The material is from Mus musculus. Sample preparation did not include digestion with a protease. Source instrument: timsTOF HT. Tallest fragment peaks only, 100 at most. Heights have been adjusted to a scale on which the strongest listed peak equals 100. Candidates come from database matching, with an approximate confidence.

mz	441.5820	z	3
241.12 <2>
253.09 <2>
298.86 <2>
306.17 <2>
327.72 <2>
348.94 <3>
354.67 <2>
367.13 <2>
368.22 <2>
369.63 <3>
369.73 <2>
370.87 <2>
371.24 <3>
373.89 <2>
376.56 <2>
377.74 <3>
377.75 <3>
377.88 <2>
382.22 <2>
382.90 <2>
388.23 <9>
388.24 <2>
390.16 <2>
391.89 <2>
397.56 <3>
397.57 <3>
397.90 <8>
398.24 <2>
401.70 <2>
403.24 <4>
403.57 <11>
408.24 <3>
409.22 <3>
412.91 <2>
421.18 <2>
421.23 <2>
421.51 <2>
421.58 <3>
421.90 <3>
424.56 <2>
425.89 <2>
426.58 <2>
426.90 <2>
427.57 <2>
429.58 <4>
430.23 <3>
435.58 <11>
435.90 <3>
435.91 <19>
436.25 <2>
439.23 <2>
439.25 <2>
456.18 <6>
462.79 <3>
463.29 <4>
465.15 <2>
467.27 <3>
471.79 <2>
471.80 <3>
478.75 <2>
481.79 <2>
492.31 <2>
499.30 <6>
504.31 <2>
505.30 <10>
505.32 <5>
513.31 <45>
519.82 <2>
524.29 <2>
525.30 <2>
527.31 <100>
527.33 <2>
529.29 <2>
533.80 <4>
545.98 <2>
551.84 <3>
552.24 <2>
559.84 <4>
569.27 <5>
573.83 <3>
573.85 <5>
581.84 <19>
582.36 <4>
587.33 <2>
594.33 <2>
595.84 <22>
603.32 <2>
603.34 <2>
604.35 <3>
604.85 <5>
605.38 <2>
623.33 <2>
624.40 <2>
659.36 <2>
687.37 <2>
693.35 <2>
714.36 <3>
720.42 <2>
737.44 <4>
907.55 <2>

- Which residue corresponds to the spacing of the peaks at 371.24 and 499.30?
  The observed gap, 128.06, agrees with the residue mass of glutamine (Q), 128.06.

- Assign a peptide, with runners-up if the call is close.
  TRIQVRLGEHN
Estimated probability: 99%

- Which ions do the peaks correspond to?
  253.09 = y2-17 | 354.67 = y6-17^2 | 371.24 = b3 | 377.74 = b6^2 | 435.58 = p-18^3 | 435.91 = p-17^3 | 456.18 = y4 | 462.79 = b8^2 | 463.29 = b8^2 13C | 499.30 = b4 | 524.29 = y9-18^2 | 527.31 = b9^2 | 552.24 = y5-17 | 569.27 = y5 | 587.33 = b10-17^2 | 595.84 = b10^2 | 737.44 = b6-17 | 907.55 = b8-17

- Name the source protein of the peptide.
  Trypsin-5 (Try5, Q9QUK9), residues 67 to 77 (shared; other genes: 4).

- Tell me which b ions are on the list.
  b3, b4, b6, b8, b9 and b10.